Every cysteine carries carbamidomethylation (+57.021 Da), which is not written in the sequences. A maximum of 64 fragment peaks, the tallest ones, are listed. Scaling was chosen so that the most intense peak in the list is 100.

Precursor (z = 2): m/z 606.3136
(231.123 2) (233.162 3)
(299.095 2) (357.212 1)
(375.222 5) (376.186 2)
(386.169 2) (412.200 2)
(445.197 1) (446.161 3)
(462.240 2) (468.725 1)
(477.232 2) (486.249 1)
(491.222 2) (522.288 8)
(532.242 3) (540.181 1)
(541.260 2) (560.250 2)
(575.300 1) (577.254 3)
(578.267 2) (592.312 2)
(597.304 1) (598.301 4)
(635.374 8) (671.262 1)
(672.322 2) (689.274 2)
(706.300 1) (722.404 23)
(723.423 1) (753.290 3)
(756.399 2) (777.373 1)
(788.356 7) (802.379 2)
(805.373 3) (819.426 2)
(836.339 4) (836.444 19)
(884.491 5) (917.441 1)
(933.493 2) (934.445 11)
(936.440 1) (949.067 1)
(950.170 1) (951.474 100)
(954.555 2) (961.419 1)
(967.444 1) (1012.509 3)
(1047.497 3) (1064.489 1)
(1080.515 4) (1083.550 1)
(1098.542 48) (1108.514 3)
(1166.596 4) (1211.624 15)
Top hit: LFDNSLFEVK (confidence 0.99)
Mods: none; Formula: C57H86N12O17; Explained intensity: 72%; Backbone bonds with an ion: 7 of 9; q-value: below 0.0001; Protein: Methyltransferase domain-containing protein (PDIGIT_LOCUS9008, A0A9W4UH79); Taxon: Periconia digitata
Explained peaks:
(231.123 2)(?) (233.162 3)(a2)
(299.095 2)(?) (357.212 1)(y3-H2O)
(375.222 5)(y3) (376.186 2)(b3)
(386.169 2)(?) (412.200 2)(?)
(445.197 1)(?) (446.161 3)(?)
(462.240 2)(?) (468.725 1)(?)
(477.232 2)(SLFE internal) (486.249 1)(?)
(491.222 2)(?) (522.288 8)(y4)
(532.242 3)(?) (540.181 1)(?)
(541.260 2)(y9-NH3++) (560.250 2)(?)
(575.300 1)(?) (577.254 3)(b5)
(578.267 2)(?) (592.312 2)(?)
(597.304 1)(?) (598.301 4)(?)
(635.374 8)(y5) (671.262 1)(?)
(672.322 2)(?) (689.274 2)(?)
(706.300 1)(?) (722.404 23)(y6)
(723.423 1)(?) (753.290 3)(?)
(756.399 2)(?) (777.373 1)(?)
(788.356 7)(?) (802.379 2)(?)
(805.373 3)(?) (819.426 2)(y7-NH3)
(836.339 4)(?) (836.444 19)(y7)
(884.491 5)(?) (917.441 1)(?)
(933.493 2)(?) (934.445 11)(y8-NH3)
(936.440 1)(?) (949.067 1)(?)
(950.170 1)(?) (951.474 100)(y8)
(954.555 2)(?) (961.419 1)(?)
(967.444 1)(?) (1012.509 3)(?)
(1047.497 3)(?) (1064.489 1)(?)
(1080.515 4)(?) (1083.550 1)(?)
(1098.542 48)(y9) (1108.514 3)(?)
(1166.596 4)(?) (1211.624 15)(precursor)

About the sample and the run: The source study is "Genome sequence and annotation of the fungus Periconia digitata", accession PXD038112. The biological material was derived from Periconia digitata. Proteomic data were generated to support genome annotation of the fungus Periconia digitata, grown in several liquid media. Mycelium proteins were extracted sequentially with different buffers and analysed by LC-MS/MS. Sample conditions: strain: Y3 (CNCM I-4278); material: mycelium. Digestion of the proteins employed trypsin. Acquired on timsTOF Pro.